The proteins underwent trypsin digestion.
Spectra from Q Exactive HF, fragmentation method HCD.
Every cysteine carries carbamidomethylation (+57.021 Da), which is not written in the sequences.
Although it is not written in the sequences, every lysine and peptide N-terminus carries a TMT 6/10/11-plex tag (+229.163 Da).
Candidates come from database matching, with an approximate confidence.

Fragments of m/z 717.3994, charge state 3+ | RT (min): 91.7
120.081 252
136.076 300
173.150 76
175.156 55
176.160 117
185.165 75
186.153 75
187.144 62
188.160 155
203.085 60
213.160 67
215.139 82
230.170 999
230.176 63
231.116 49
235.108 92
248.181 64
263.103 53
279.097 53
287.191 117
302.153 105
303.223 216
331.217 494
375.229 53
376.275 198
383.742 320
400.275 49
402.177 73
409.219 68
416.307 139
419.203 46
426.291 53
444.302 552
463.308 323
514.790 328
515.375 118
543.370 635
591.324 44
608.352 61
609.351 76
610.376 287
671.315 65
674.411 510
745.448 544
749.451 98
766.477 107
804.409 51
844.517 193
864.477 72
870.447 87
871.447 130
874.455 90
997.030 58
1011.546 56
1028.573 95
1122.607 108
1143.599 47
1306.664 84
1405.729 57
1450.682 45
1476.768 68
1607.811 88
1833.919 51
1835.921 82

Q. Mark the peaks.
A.
376.275  y1 +K
463.308  y2 +S
610.376  y3 +F
766.477  y4 +R
383.742  y4++
1028.573  y6 +FD
514.790  y6++
1143.599  y7 +D
1306.664  y8 +Y
1405.729  y9 +V
1476.768  y10 +A
1607.811  y11 +M
804.409  y11++
331.217  b1 +T
444.302  b2 +L
543.370  b3 +V
674.411  b4 +M
745.448  b5 +A
844.517  b6 +V
1122.607  b8 +YD
749.451  y4-NH3
375.229  y4-NH3++
864.477  y5-NH3
1011.546  y6-NH3
426.291  b2-H2O
303.223  a1
416.307  a2
515.375  a3
185.165  int(LV-CO)
203.085  int(MA)
213.160  int(LV)
231.116  int(VM)
235.108  int(FS)
263.103  int(DF)
279.097  int(YD)
302.153  int(VMA)
419.203  int(FDR)
120.081  imm F
136.076  imm Y
230.170  whole tag

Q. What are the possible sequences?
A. TLVMAVYDFDRFSK (0.99)